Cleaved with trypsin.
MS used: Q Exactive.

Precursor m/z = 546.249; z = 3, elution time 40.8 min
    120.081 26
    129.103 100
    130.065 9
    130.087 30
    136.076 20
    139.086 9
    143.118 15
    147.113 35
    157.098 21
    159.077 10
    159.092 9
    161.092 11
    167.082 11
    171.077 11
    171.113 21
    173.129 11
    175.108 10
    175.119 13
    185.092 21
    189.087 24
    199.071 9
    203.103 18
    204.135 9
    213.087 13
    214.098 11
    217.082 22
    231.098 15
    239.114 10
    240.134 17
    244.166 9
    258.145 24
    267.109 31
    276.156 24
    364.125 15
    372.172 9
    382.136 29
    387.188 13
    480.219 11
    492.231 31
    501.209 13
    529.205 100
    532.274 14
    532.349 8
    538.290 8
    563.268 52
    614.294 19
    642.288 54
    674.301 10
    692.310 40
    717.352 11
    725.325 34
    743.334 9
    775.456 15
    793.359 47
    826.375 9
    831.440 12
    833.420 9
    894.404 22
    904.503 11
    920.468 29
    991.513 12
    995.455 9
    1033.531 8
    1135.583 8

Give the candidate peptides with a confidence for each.
HEDFLTTTEASEEK, 99%

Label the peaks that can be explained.
120.081 F immonium; 129.103 y1-H2O; 130.087 y1-NH3; 147.113 y1; 159.077 internal AS; 189.087 internal SE-CO; 199.071 internal SE-H2O; 203.103 y3²⁺; 213.087 internal TE-H2O; 217.082 internal SE; 231.098 internal TE; 239.114 a2; 258.145 y2-H2O; 267.109 b2; 276.156 y2; 364.125 b3-H2O; 372.172 b6²⁺; 382.136 b3; 387.188 y3-H2O; 492.231 y4; 501.209 a4; 529.205 b4; 563.268 y5; 614.294 a5; 642.288 b5; 674.301 y6-H2O; 692.310 y6; 725.325 b6-H2O; 743.334 b6; 793.359 y7; 826.375 b7-H2O; 894.404 y8; 995.455 y9

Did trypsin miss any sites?
None were missed.